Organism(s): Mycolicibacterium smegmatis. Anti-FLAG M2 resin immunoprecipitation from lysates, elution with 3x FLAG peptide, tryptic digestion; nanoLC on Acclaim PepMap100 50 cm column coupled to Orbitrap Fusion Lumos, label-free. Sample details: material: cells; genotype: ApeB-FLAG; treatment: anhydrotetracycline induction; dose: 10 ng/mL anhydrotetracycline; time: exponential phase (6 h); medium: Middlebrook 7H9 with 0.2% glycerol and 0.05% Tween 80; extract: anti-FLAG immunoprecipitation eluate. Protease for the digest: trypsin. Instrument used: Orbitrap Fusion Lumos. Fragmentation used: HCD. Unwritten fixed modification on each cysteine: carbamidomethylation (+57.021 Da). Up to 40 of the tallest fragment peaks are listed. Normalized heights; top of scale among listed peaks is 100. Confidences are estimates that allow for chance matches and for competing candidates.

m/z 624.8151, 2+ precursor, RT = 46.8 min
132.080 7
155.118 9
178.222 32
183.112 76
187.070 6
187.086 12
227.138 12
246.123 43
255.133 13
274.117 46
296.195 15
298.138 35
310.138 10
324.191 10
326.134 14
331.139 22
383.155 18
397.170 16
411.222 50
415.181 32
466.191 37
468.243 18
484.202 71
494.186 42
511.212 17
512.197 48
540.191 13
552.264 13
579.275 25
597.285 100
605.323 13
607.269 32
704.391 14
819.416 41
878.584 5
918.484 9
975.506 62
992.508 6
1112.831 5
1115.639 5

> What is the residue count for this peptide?
Residues: 11.

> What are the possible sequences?
1. SWGVDVTELSR (0.99)

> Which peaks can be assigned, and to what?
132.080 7 none
155.118 9 none
178.222 32 none
183.112 76 none
187.070 6 none
187.086 12 none
227.138 12 none
246.123 43 a2
255.133 13 none
274.117 46 b2
296.195 15 none
298.138 35 none
310.138 10 none
324.191 10 none
326.134 14 none
331.139 22 b3
383.155 18 none
397.170 16 none
411.222 50 none
415.181 32 none
466.191 37 none
468.243 18 none
484.202 71 none
494.186 42 none
511.212 17 none
512.197 48 none
540.191 13 none
552.264 13 none
579.275 25 none
597.285 100 none
605.323 13 y5
607.269 32 none
704.391 14 y6
819.416 41 y7
878.584 5 none
918.484 9 y8
975.506 62 y9
992.508 6 none
1112.831 5 none
1115.639 5 none

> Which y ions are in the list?
y5, y6, y7, y8 and y9.

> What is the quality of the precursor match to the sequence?
A theoretical m/z of 624.8146 puts the error at +0.8 ppm.